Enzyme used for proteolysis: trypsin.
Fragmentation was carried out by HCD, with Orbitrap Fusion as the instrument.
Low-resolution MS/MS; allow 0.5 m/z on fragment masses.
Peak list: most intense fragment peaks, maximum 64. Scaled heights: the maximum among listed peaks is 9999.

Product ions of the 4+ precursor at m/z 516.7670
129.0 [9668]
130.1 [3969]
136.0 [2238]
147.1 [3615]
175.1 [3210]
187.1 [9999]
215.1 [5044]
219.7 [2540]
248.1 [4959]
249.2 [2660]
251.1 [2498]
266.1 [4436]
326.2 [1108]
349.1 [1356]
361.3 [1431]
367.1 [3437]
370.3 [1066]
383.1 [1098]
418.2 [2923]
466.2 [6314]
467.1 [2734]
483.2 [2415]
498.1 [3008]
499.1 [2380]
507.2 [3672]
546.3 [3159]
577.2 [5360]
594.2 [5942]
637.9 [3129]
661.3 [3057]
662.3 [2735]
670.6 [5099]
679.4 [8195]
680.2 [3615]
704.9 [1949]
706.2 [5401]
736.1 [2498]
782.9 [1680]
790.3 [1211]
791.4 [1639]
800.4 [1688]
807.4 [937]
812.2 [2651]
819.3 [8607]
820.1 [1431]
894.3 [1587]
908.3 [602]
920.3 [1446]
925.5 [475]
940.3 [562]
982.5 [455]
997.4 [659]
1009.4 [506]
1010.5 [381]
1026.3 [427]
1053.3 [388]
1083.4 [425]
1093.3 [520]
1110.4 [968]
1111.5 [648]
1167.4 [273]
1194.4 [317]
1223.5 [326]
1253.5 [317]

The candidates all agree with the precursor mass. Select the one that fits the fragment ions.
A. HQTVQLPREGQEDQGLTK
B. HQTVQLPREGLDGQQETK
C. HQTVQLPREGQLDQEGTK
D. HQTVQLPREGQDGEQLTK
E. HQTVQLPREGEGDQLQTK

A, i.e. HQTVQLPREGQEDQGLTK. Matched b and y ions per candidate: 17 for A, 10 for B, 12 for C, 14 for D and 12 for E.

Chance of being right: 99%
Ions assigned:
* 147.1 = y1
* 248.1 = y2
* 361.3 = y3
* 418.2 = y4
* 546.3 = y5
* 661.3 = y6
* 790.3 = y7
* 679.4 = y12++
* 736.1 = y13++
* 800.4 = y14++
* 266.1 = b2
* 367.1 = b3
* 466.2 = b4
* 594.2 = b5
* 383.1 = b10+++
* 637.9 = b11++
* 507.2 = b13+++
* 129.0 = y1-H2O
* 349.1 = b3-H2O
* 791.4 = y14-NH3++ or y14-H2O++
* 467.1 = b4 13C